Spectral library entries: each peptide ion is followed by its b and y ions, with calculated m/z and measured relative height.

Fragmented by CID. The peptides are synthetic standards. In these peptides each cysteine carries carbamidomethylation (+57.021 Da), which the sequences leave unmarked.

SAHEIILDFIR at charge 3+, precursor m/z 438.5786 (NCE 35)
1. productMz 175.119; height 60; assignment y1
2. productMz 218.139; height 40; assignment y3++
3. productMz 269.635; height 20; assignment b5++
4. productMz 275.653; height 130; assignment y4++
5. productMz 288.203; height 160; assignment y2
6. productMz 326.177; height 410; assignment b6++
7. productMz 332.195; height 639; assignment y5++
8. productMz 382.719; height 450; assignment b7++
9. productMz 388.737; height 50; assignment y6++
10. productMz 425.178; height 20; assignment b4
11. productMz 435.271; height 30; assignment y3
12. productMz 509.800; height 10; assignment y8++
13. productMz 513.766; height 110; assignment b9++
14. productMz 538.262; height 170; assignment b5
15. productMz 550.298; height 999; assignment y4
16. productMz 570.308; height 20; assignment b10++
17. productMz 651.346; height 589; assignment b6
18. productMz 663.382; height 470; assignment y5
19. productMz 764.430; height 80; assignment b7
20. productMz 879.457; height 30; assignment b8

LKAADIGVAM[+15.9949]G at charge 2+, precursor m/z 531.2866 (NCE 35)
1. productMz 223.075; height 240; assignment y2
2. productMz 242.186; height 120; assignment b2
3. productMz 294.112; height 519; assignment y3
4. productMz 313.223; height 30; assignment b3
5. productMz 384.261; height 150; assignment b4
6. productMz 393.180; height 70; assignment y4
7. productMz 420.253; height 60; assignment b9++
8. productMz 450.202; height 719; assignment y5
9. productMz 474.745; height 70; assignment y10++
10. productMz 493.771; height 579; assignment b10++
11. productMz 499.287; height 999; assignment b5
12. productMz 563.286; height 320; assignment y6
13. productMz 612.372; height 979; assignment b6
14. productMz 669.393; height 100; assignment b7
15. productMz 678.313; height 270; assignment y7
16. productMz 749.350; height 50; assignment y8
17. productMz 768.461; height 809; assignment b8
18. productMz 820.387; height 320; assignment y9
19. productMz 839.499; height 529; assignment b9
20. productMz 948.482; height 20; assignment y10

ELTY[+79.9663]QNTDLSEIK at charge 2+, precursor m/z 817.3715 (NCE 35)
1. productMz 260.197; height 50; assignment y2
2. productMz 344.182; height 10; assignment b3
3. productMz 389.239; height 60; assignment y3
4. productMz 476.271; height 310; assignment y4
5. productMz 524.269; height 10; assignment y9++
6. productMz 587.211; height 60; assignment b4
7. productMz 589.356; height 220; assignment y5
8. productMz 645.784; height 80; assignment y10++
9. productMz 696.308; height 999; assignment y11++
10. productMz 704.383; height 310; assignment y6
11. productMz 715.270; height 70; assignment b5
12. productMz 752.850; height 30; assignment y12++
13. productMz 805.430; height 240; assignment y7
14. productMz 829.313; height 20; assignment b6
15. productMz 919.473; height 450; assignment y8
16. productMz 930.360; height 30; assignment b7
17. productMz 1045.387; height 60; assignment b8
18. productMz 1047.532; height 400; assignment y9
19. productMz 1158.471; height 60; assignment b9
20. productMz 1245.504; height 40; assignment b10
21. productMz 1290.561; height 160; assignment y10
22. productMz 1374.546; height 60; assignment b11
23. productMz 1391.609; height 90; assignment y11
24. productMz 1487.630; height 60; assignment b12

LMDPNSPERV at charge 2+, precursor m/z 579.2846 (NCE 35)
1. productMz 245.132; height 220; assignment b2
2. productMz 274.187; height 30; assignment y2
3. productMz 351.182; height 20; assignment y6++
4. productMz 360.159; height 450; assignment b3
5. productMz 399.709; height 230; assignment y7++
6. productMz 403.230; height 20; assignment y3
7. productMz 457.212; height 589; assignment b4
8. productMz 500.283; height 360; assignment y4
9. productMz 520.745; height 370; assignment b9++
10. productMz 522.743; height 340; assignment y9++
11. productMz 571.254; height 100; assignment b5
12. productMz 587.315; height 100; assignment y5
13. productMz 658.286; height 180; assignment b6
14. productMz 701.358; height 50; assignment y6
15. productMz 798.410; height 999; assignment y7
16. productMz 884.382; height 40; assignment b8
17. productMz 913.437; height 979; assignment y8
18. productMz 1044.478; height 30; assignment y9

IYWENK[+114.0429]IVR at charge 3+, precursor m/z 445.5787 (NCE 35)
1. productMz 175.119; height 40; assignment y1
2. productMz 274.187; height 110; assignment y2
3. productMz 277.155; height 160; assignment b2
4. productMz 315.208; height 30; assignment y4++
5. productMz 372.230; height 70; assignment y5++
6. productMz 387.271; height 180; assignment y3
7. productMz 436.751; height 120; assignment y6++
8. productMz 463.234; height 30; assignment b3
9. productMz 474.732; height 30; assignment b6++
10. productMz 529.791; height 999; assignment y7++
11. productMz 580.809; height 10; assignment b8++
12. productMz 592.277; height 30; assignment b4
13. productMz 611.322; height 330; assignment y8++
14. productMz 629.409; height 40; assignment y4
15. productMz 706.320; height 10; assignment b5
16. productMz 743.452; height 20; assignment y5

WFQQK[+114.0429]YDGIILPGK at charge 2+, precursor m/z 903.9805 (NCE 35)
1. productMz 301.187; height 679; assignment y3
2. productMz 334.155; height 10; assignment b2
3. productMz 414.271; height 320; assignment y4
4. productMz 462.214; height 50; assignment b3
5. productMz 527.355; height 120; assignment y5
6. productMz 590.272; height 40; assignment b4
7. productMz 640.439; height 20; assignment y6
8. productMz 673.377; height 20; assignment y11++
9. productMz 697.461; height 240; assignment y7
10. productMz 737.407; height 90; assignment y12++
11. productMz 753.891; height 20; assignment b11++
12. productMz 802.417; height 30; assignment b12++
13. productMz 810.941; height 40; assignment y13++
14. productMz 812.488; height 170; assignment y8
15. productMz 830.928; height 20; assignment b13++
16. productMz 832.410; height 160; assignment b5
17. productMz 975.551; height 280; assignment y9
18. productMz 995.473; height 70; assignment b6
19. productMz 1110.500; height 160; assignment b7
20. productMz 1167.522; height 30; assignment b8
21. productMz 1217.689; height 120; assignment y10
22. productMz 1280.606; height 150; assignment b9
23. productMz 1345.747; height 90; assignment y11
24. productMz 1393.690; height 340; assignment b10
25. productMz 1473.806; height 30; assignment y12
26. productMz 1506.774; height 999; assignment b11

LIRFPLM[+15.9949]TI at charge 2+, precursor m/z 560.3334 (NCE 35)
1. productMz 227.175; height 60; assignment b2
2. productMz 233.150; height 240; assignment y2
3. productMz 380.185; height 80; assignment y3
4. productMz 383.277; height 250; assignment b3
5. productMz 444.262; height 170; assignment b7++
6. productMz 447.249; height 50; assignment y7++
7. productMz 493.269; height 20; assignment y4
8. productMz 494.786; height 999; assignment b8++
9. productMz 503.791; height 270; assignment y8++
10. productMz 530.345; height 210; assignment b4
11. productMz 590.322; height 160; assignment y5
12. productMz 627.398; height 30; assignment b5
13. productMz 737.390; height 200; assignment y6
14. productMz 740.482; height 200; assignment b6
15. productMz 887.517; height 529; assignment b7
16. productMz 893.491; height 240; assignment y7
17. productMz 988.565; height 60; assignment b8
18. productMz 1006.575; height 20; assignment y8